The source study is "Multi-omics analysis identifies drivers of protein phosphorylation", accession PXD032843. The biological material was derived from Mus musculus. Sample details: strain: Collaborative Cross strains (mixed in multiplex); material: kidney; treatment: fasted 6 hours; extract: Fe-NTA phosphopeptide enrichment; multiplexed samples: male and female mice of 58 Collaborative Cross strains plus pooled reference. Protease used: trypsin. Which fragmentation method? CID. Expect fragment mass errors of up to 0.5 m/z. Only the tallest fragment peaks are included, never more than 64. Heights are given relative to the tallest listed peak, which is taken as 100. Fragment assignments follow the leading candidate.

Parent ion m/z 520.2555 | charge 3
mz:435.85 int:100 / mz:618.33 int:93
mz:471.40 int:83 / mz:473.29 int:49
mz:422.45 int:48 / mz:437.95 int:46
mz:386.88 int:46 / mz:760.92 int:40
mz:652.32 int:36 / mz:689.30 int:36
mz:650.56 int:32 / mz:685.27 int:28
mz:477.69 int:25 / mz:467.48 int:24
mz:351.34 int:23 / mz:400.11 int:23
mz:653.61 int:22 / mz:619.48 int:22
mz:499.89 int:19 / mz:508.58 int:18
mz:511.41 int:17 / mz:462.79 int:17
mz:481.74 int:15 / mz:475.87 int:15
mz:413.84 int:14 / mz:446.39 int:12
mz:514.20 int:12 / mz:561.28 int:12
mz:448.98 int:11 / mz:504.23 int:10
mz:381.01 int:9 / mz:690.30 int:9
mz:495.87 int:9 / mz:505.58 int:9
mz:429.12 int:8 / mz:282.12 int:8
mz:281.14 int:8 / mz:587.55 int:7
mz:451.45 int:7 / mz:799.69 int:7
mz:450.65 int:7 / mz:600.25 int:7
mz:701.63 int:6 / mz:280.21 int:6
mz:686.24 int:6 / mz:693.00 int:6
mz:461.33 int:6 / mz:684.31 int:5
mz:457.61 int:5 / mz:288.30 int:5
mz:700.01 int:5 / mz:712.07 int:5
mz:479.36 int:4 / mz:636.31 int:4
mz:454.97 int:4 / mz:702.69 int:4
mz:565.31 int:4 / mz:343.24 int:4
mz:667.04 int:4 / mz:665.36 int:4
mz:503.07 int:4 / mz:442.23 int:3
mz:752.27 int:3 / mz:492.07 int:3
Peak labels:
| m/z | ion |
|---|---|
| 288.30 | y2 +IR |
| 446.39 | y4 +GT |
| 561.28 | y5 +D |
| 618.33 | y6 +G |
| 689.30 | y7 +A |
| 381.01 | y8++ +A |
| 437.95 | y9++ +N |
| 685.27 | b4 |
| 435.85 | b6++ +NA |
| 471.40 | b7++ +A |
| 499.89 | b8++ +G |
| 386.88 | b6-H3PO4++ |
| 422.45 | b7-H3PO4++ |
| 508.58 | b9-H3PO4++ |
| 619.48 | y6 M+1 |
| 686.24 | b4 M+1 |
| 690.30 | y7 M+1 |
Best candidate: [TMTpro]-GS[Phospho]GVNAAGDGTIR
Assignment confidence: very strong
PTMs: a TMTpro tag on the N-terminus and phosphorylation on S2
Precursor mass error: -1.7 ppm
Intensity explained: 52%
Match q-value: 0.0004
Protein: Protein-glutamine gamma-glutamyltransferase K (Tgm1, Q9JLF6)
Position in protein: 93-105
Observed mass: 1557.745 Da
Residues the ladder does not order: G1-V4, G10-T11, I12-R13